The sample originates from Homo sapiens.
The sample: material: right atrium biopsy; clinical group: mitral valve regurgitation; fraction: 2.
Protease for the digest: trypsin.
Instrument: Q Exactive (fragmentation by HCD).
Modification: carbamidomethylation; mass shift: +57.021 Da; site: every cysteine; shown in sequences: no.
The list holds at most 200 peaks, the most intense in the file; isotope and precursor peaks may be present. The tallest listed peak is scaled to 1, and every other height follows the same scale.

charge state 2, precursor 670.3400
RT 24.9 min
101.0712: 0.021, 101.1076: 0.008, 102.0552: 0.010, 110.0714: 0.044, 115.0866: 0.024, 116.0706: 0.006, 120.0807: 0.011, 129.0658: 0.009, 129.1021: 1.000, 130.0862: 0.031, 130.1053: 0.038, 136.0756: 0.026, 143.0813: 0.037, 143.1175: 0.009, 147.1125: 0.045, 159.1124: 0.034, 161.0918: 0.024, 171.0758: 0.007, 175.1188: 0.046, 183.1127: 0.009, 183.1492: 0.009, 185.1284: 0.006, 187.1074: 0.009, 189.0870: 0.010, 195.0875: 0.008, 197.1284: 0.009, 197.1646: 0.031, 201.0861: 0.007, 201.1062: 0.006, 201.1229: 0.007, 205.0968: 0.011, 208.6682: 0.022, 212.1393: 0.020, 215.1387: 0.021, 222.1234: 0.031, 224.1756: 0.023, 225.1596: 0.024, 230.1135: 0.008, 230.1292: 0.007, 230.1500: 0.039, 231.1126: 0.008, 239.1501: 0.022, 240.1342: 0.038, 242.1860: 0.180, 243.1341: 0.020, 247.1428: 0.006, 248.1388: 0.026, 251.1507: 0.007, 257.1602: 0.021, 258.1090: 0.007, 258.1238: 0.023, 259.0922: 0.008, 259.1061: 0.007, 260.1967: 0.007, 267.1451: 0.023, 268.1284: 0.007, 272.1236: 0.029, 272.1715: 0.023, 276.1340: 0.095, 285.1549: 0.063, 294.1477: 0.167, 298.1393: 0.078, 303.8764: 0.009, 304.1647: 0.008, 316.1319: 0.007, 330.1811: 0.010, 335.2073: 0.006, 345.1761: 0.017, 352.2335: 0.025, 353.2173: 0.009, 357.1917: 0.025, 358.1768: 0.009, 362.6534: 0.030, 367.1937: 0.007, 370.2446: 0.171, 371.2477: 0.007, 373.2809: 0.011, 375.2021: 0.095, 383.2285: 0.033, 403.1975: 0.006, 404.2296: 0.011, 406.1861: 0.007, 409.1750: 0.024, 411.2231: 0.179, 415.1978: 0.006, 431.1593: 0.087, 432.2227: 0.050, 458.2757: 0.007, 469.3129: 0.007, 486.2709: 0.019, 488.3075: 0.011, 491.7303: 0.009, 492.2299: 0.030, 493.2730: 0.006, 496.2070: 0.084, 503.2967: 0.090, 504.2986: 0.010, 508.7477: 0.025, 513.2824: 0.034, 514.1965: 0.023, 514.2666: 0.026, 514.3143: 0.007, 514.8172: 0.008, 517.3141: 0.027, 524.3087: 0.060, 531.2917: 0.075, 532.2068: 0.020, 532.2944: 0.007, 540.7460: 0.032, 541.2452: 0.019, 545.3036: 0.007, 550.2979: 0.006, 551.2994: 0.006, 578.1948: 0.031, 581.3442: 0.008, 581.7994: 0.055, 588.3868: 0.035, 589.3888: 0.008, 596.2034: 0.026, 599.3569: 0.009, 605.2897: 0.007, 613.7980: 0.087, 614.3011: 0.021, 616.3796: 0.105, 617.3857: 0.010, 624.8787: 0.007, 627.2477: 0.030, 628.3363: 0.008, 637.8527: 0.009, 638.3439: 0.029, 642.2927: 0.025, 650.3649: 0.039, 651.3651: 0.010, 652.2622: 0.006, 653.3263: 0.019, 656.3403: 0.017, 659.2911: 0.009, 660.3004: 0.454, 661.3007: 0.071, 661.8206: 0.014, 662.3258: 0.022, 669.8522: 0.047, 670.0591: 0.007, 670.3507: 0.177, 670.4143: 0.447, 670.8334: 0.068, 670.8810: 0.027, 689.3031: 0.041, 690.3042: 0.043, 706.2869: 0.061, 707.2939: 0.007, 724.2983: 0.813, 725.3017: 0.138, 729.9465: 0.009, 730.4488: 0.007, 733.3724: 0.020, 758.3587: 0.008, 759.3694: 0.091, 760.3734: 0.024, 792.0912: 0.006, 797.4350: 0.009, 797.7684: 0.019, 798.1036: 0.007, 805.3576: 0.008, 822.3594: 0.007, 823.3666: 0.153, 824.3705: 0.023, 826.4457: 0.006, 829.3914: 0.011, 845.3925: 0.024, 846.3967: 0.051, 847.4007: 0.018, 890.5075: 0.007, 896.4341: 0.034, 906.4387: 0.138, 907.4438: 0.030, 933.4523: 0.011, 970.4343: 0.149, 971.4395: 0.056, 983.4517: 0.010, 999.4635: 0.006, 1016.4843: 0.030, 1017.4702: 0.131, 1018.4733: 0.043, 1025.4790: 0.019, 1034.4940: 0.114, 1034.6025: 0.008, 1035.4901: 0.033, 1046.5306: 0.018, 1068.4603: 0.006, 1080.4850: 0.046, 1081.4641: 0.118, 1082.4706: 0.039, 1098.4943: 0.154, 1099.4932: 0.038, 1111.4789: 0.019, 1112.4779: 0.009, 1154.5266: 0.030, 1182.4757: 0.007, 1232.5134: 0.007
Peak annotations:
y1	147.1125
y2	294.1477
y3	409.1750
y4	496.2070
y5	627.2477
y6	724.2983
y6(2+)	362.6534
y7	823.3666
y8	970.4343
y9	1098.4943
y10(2+)	613.7980
b2	242.1860
b3	370.2446
b4	517.3141
b5	616.3796
b9	1046.5306
y1-H2O	129.1021
y1-NH3	130.0862
y2-CH4SO	230.1500
y3-CH4SO	345.1761
y6-CH4SO	660.3004
y6-H2O	706.2869
y7-CH4SO	759.3694
y7-H2O	805.3576
y8-CH4SO	906.4387
y9-CH4SO	1034.4940
y9-H2O	1080.4850
y9-NH3	1081.4641
y9-H2O(2+)	540.7460
y10-CH4SO(2+)	581.7994
y10-NH3(2+)	605.2897
b2-H2O	224.1756
b2-NH3	225.1596
b3-H2O	352.2335
b3-NH3	353.2173
b5-NH3	599.3569
a5	588.3868
precursor-CH4SO(2+)	638.3439
precursor-NH3(2+)	661.8206
internal-PMS	316.1319
internal-QFV	375.2021
internal-KQF	404.2296
internal-VPMS	415.1978
internal-PMSD	431.1593
internal-KQFV	503.2967
internal-PMSDM[+15.9949]	578.1948
imm. Q	101.0712
imm. K	101.1076
imm. F	120.0807
y1-H2O iso1	130.1053
b3 iso1	371.2477
internal-KQFV iso1	504.2986
y9-H2O(2+) iso1	541.2452
a5 iso1	589.3888
y10(2+) iso1	614.3011
b5 iso1	617.3857
y6-CH4SO iso1	661.3007
precursor-NH3(2+) iso1	662.3258
y6-H2O iso1	707.2939
y6 iso1	725.3017
y7-CH4SO iso1	760.3734
y7 iso1	824.3705
y8-CH4SO iso1	907.4438
y8 iso1	971.4395
y9-CH4SO iso1	1035.4901
y9-NH3 iso1	1082.4706
y9 iso1	1099.4932
Suggested sequence: IKQFVPMSDM[+15.9949]K
P(correct): 0.99
Mods: oxidation on M10 | Calculated mass: 1338.6676 Da | Error: -1.6 ppm | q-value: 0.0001 | From protein: Titin (TTN, Q8WZ42) | Protein positions: 32918-32928 | Protein's organism: Homo sapiens